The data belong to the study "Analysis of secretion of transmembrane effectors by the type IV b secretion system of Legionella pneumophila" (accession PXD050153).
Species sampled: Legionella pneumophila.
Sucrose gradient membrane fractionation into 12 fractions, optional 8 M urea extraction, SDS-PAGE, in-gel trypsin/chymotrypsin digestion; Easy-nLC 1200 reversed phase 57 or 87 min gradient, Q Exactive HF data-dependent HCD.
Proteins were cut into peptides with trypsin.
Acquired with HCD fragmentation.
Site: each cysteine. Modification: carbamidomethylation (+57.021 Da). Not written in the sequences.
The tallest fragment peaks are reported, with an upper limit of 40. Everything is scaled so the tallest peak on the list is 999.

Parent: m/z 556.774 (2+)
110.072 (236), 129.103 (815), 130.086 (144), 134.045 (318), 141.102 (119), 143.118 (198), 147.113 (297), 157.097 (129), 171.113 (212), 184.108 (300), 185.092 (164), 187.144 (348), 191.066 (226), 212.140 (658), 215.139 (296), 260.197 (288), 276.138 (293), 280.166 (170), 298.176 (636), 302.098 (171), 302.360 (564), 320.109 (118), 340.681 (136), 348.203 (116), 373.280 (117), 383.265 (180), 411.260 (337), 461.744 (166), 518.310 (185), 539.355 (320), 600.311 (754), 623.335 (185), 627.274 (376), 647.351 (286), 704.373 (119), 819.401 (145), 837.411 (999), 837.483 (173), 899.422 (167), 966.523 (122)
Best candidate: M(ox)KPIHGLEGD
Reliability: 0.99
Lower-ranked matches: none
Chemical formula: C47H77N13O16S | Calculated monoisotopic mass: 1111.5332 Da | Explained intensity: 40%
What each peak is:
134.045,y1
191.066,y2
320.109,y3
627.274,y6
837.411,y8
276.138,b2
623.335,b5
340.681,b6^2+
461.744,b8^2+
302.098,y3-H2O
819.401,y8-H2O
212.140,b2-CH4SO
348.203,int PIH
518.310,int PIHGL
647.351,int PIHGLE
110.072,Imm-H